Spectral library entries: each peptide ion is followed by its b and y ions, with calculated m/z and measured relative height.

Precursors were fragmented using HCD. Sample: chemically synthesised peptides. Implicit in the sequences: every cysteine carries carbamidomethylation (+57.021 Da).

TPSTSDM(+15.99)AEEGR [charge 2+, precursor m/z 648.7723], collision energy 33
175.119 999 (y1), 232.140 111 (y2), 387.187 96 (b4), 589.246 224 (b6), 598.248 338 (y11 2+)

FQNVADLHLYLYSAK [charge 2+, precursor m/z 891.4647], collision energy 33
147.113 257 (y1), 218.150 176 (y2), 276.134 999 (b2), 305.182 292 (y3), 390.177 545 (b3)
468.245 232 (y4), 489.246 116 (b4), 560.283 54 (b5), 581.329 151 (y5), 744.393 250 (y6)
857.477 147 (y7), 994.536 162 (y8), 1038.537 113 (b9), 1107.620 135 (y9), 1222.647 108 (y10)
1293.684 197 (y11), 1506.795 109 (y13)

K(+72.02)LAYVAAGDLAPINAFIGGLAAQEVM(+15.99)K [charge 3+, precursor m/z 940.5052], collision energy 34
147.113 189 (y1), 294.148 403 (y2), 314.207 409 (b2), 385.245 999 (b3), 393.217 288 (y3)
395.229 86 (b7 2+), 481.253 75 (b9 2+), 522.259 233 (y4), 537.795 126 (b10 2+), 548.308 244 (b4)
573.314 93 (b11 2+), 621.840 72 (b12 2+), 647.376 288 (b5), 650.318 140 (y5), 718.413 270 (b6)
721.355 389 (y6), 770.922 203 (b15 2+), 789.451 160 (b7), 792.392 354 (y7), 905.476 103 (y8)
961.499 521 (b9), 962.498 628 (y9), 1019.519 790 (y10), 1074.583 255 (b10), 1132.603 291 (y11)
1145.620 475 (b11), 1279.672 156 (y12), 1350.709 80 (y13)

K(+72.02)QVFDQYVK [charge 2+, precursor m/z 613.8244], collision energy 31
147.113 453 (y1), 246.181 198 (y2), 269.155 7 (y4 2+), 329.182 999 (b2), 345.676 11 (b5 2+)
400.203 4 (y6 2+), 409.245 167 (y3), 428.250 311 (b3), 491.237 21 (b7 2+), 513.766 3 (y8 2+)
537.303 190 (y4), 575.319 27 (b4), 652.330 164 (y5), 690.346 52 (b5), 799.398 488 (y6)
818.404 71 (b6), 898.467 731 (y7), 981.468 35 (b7), 1026.526 176 (y8), 1080.536 2 (b8)

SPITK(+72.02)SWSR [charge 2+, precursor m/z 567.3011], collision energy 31
175.119 196 (y1), 185.092 492 (b2), 262.151 103 (y2), 298.176 135 (b3), 300.174 8 (b5 2+)
368.193 31 (y5 2+), 399.224 61 (b4), 418.717 77 (y6 2+), 448.230 114 (y3), 475.259 48 (y7 2+)
523.785 325 (y8 2+), 535.262 346 (y4), 599.340 7 (b5), 686.372 2 (b6), 735.378 350 (y5)
836.426 999 (y6), 949.510 538 (y7), 959.483 3 (b8), 1046.563 28 (y8)